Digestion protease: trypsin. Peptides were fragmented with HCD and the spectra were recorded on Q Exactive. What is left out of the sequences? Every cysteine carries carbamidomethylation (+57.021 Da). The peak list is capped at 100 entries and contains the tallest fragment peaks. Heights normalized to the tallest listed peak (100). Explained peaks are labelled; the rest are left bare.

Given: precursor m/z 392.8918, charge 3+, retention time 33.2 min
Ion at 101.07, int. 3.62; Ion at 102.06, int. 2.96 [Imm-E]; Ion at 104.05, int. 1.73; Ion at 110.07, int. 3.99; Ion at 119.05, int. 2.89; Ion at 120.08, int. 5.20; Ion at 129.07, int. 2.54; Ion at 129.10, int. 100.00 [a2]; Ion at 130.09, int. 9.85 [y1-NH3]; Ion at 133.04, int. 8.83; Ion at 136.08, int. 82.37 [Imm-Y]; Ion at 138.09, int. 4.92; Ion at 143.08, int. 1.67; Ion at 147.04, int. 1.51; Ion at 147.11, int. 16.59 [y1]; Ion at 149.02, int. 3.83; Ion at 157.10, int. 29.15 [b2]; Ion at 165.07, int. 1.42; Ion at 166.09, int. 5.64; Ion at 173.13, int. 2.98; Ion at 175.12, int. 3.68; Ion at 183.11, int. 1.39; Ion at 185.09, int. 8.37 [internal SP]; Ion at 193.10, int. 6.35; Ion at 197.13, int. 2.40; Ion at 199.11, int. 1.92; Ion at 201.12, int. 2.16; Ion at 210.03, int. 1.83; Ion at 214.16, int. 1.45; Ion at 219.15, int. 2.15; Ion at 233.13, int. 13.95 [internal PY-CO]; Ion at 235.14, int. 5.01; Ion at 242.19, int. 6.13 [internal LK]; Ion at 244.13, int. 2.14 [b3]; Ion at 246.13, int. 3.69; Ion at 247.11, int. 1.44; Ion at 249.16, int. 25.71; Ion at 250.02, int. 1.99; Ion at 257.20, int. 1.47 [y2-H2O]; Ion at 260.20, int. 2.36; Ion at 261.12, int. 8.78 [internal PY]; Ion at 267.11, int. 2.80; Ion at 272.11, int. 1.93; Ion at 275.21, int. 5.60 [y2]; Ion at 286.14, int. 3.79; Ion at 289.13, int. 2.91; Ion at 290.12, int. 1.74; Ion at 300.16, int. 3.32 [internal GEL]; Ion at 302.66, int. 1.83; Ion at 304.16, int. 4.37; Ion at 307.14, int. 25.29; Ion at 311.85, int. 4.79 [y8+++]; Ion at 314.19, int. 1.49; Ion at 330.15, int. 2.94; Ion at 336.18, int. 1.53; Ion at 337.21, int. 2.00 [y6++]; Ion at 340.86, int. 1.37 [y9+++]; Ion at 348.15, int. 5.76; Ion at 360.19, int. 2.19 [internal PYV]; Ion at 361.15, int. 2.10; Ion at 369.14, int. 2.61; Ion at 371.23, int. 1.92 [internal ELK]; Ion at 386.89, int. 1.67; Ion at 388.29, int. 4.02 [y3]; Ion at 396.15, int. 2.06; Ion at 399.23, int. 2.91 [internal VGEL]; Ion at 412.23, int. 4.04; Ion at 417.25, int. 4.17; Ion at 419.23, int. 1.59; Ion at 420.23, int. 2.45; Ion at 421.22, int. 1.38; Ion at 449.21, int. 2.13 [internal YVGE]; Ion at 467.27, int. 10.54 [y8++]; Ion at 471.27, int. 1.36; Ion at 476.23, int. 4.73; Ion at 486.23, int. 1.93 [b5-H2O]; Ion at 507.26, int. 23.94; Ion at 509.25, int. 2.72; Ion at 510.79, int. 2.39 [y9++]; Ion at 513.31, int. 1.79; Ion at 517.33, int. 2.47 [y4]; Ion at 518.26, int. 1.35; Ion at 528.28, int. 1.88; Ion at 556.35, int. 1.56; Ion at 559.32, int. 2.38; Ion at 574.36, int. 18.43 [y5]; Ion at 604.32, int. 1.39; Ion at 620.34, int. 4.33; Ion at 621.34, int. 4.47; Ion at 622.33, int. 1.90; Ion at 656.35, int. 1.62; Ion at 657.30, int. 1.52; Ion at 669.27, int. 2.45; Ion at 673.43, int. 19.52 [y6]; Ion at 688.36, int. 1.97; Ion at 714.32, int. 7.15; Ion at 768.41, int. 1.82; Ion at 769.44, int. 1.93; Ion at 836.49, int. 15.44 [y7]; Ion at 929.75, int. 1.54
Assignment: GVSPYVGELKK
Confidence: 0.99
Chemical formula: C54H89N13O16
Bond coverage: 9 of 10